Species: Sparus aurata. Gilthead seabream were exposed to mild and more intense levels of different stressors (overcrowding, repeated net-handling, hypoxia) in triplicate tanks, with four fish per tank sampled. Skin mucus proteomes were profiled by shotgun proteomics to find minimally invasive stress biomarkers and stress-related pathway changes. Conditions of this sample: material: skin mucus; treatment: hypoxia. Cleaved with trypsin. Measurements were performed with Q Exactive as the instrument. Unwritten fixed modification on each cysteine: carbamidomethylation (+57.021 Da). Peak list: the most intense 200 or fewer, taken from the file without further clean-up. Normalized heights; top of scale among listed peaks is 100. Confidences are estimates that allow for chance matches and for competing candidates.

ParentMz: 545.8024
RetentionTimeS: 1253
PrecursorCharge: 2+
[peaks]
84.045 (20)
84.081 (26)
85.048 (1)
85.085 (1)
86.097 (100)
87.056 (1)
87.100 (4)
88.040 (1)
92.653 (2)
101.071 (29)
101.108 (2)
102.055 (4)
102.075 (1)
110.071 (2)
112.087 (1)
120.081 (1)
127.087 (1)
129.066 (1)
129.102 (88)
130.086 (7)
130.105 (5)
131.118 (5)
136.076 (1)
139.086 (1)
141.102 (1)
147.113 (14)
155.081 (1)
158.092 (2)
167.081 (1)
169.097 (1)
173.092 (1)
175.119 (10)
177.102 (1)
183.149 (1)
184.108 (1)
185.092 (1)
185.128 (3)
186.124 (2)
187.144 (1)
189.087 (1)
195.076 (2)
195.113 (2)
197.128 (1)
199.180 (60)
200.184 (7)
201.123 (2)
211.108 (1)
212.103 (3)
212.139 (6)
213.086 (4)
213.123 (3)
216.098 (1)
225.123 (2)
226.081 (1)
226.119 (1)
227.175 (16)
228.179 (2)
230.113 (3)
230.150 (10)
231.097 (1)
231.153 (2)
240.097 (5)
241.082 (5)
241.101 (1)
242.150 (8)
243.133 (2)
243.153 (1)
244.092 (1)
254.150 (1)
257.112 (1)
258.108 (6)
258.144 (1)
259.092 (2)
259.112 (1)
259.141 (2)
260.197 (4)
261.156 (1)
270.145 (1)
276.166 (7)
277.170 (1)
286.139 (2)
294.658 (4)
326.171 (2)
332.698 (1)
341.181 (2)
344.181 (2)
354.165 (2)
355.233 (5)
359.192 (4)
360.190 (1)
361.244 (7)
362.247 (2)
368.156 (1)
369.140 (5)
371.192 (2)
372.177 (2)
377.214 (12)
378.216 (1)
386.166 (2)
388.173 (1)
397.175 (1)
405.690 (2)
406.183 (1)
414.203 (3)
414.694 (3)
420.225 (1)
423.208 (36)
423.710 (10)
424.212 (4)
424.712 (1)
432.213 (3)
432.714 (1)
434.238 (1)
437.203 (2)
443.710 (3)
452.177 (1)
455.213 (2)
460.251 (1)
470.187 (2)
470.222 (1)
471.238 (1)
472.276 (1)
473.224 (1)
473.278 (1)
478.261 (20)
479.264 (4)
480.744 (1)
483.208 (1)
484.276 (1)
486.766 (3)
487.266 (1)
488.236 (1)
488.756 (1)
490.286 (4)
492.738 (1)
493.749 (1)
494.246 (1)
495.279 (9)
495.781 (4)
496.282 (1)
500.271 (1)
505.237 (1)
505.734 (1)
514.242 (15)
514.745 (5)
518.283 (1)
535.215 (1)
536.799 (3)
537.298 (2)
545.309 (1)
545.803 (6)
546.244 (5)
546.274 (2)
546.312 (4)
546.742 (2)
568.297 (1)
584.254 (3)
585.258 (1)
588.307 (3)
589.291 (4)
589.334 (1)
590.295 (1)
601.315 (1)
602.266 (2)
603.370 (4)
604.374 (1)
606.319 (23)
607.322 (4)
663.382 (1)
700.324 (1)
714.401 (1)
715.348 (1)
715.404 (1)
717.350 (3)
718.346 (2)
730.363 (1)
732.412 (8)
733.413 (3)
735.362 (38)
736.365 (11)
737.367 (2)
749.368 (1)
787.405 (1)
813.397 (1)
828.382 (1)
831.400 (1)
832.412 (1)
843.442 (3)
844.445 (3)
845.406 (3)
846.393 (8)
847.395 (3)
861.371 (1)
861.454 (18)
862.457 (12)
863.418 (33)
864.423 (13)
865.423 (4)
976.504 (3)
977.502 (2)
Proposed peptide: TKEEIETLK - confident
Modified residues: none; Molecular formula: C47H83N11O18; Monoisotopic mass: 1089.5918 Da; Error: -1.4 ppm; Matched intensity: 41%; Protein: Periplakin (PPL, A0A671V0I1); Protein positions: 1305-1313
Identified fragments:
147.113	y1
260.197	y2
361.244	y3
490.286	y4
603.370	y5
732.412	y6
861.454	y7
495.279	y8(2+)
230.150	b2
359.192	b3
488.236	b4
601.315	b5
730.363	b6
129.102	y1-18
130.086	y1-17
472.276	y4-18
714.401	y6-18
843.442	y7-18
486.766	y8-17(2+)
212.139	b2-18
213.123	b2-17
341.181	b3-18
470.222	b4-18
813.397	b7-18
536.799	prec-18(2+)
545.803	prec(2+)
326.171	internal-IET-18
344.181	internal-IET
354.165	internal-EEI-18
372.177	internal-EEI
473.224	internal-EIET
500.271	internal-KEEI
84.045	imm(E-18)
84.081	imm(K-17)
86.097	imm(L/I)
101.108	imm(K)
102.055	imm(E)
85.048	imm(E-18) 13C
85.085	imm(K-17) 13C
87.100	imm(L/I) 13C
130.105	y1-18 13C
231.153	b2 13C
362.247	y3 13C
487.266	y8-17(2+) 13C
495.781	y8(2+) 13C
496.282	y8(2+) 13C2
537.298	prec-18(2+) 13C
604.374	y5 13C
733.413	y6 13C
844.445	y7-18 13C
862.457	y7 13C
Likely also present: LLQEQTTTR, charge 2, m/z 545.30; its peaks: y1 175.119, b2 227.175, y2 276.166, b3 355.233, y3 377.214, y4 478.261, b4 484.276, y5 606.319, y6 735.362, y7 863.418, y8 976.504